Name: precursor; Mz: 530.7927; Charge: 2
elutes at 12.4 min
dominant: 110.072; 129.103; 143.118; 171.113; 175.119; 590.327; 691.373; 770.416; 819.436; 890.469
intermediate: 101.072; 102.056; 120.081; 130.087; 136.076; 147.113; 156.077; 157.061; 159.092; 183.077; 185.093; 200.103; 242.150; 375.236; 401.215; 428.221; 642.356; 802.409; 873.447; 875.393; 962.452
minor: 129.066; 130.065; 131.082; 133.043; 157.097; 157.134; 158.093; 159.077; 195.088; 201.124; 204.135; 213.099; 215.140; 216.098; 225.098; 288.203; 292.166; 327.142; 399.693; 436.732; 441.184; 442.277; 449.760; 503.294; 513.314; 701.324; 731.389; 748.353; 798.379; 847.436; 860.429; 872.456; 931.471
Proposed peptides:
* AVAQTSQSIR: 99%
Modifications: none; Formula: C43H77N15O16; Calculated monoisotopic mass: 1059.5673 Da; Error: +3.4 ppm; Bond coverage: 8 of 9; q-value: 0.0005; Neutral mass: 1059.571 Da; Residues the ladder does not order: A1-V2
Ions assigned: 101.072 -> immonium Q, 143.118 -> a_2, 158.093 -> y_1-NH3, 171.113 -> b_2, 175.119 -> y_1, 200.103 -> int(AQ), 201.124 -> int(SI), 216.098 -> int(SQ), 242.150 -> b_3, 288.203 -> y_2, 375.236 -> y_3, 401.215 -> y_7-H2O++, 436.732 -> y_8-H2O++, 503.294 -> y_4, 590.327 -> y_5, 691.373 -> y_6, 802.409 -> y_7-NH3, 819.436 -> y_7, 872.456 -> y_8-H2O, 873.447 -> y_8-NH3, 890.469 -> y_8

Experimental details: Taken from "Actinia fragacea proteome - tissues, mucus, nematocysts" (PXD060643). The sample derives from Actinia fragacea. Sample details: extract: SDT buffer protein extract, trypsin digest. The sample was digested using trypsin. Mass spectrometer: Q Exactive HF. Fragmentation method: HCD.